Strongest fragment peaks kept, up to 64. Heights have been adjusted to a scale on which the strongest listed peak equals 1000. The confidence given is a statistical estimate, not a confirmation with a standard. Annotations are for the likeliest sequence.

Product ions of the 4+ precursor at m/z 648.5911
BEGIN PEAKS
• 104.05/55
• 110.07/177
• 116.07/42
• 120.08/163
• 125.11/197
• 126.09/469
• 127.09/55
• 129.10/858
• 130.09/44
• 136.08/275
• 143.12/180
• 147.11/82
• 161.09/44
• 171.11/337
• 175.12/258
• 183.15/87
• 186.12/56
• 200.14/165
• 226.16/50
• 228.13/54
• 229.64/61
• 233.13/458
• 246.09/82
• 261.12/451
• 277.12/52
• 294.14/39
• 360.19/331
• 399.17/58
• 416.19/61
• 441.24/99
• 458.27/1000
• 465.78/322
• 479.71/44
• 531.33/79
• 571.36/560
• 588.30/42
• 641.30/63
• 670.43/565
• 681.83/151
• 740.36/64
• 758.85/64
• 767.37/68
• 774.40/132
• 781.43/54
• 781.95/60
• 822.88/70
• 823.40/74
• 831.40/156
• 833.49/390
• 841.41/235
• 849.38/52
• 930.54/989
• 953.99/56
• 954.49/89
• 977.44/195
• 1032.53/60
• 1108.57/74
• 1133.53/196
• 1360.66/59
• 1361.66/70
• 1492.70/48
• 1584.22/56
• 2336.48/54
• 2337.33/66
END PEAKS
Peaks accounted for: imm. M at 104.05 | imm. Y at 136.08 | a1 at 143.12 | b1 at 171.11 | y1 at 175.12 | internal-GK at 186.12 | internal-NL-CO at 200.14 | internal-KP at 226.16 | internal-NL at 228.13 | y4^2 at 229.64 | internal-PY-CO at 233.13 | internal-MN at 246.09 | internal-PY at 261.12 | internal-PYV at 360.19 | b3-NH3 at 399.17 | b3 at 416.19 | y4-NH3 at 441.24 | y4 at 458.27 | y8^2 at 465.78 | y5 at 571.36 | y6 at 670.43 | b12^2 at 681.83 | b14-NH3^2 at 758.85 | b15-NH3^2 at 822.88 | b15^2 at 831.40 | y7 at 833.49 | y8 at 930.54 | y17^2 at 953.99 | y17^2+i at 954.49
Peptide: [Acetyl]-KMNLGVGAYRDDNGKPYVLPSVR, moderate

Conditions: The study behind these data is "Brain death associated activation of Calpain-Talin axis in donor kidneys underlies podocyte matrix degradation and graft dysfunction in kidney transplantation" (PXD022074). The sample was obtained from Homo sapiens. Experimental condition: run type: fraction series; material: kidney cortex biopsy, pooled; fraction: gel slice 15. Proteolytic enzyme: trypsin. The measurements were made on Q Exactive HF.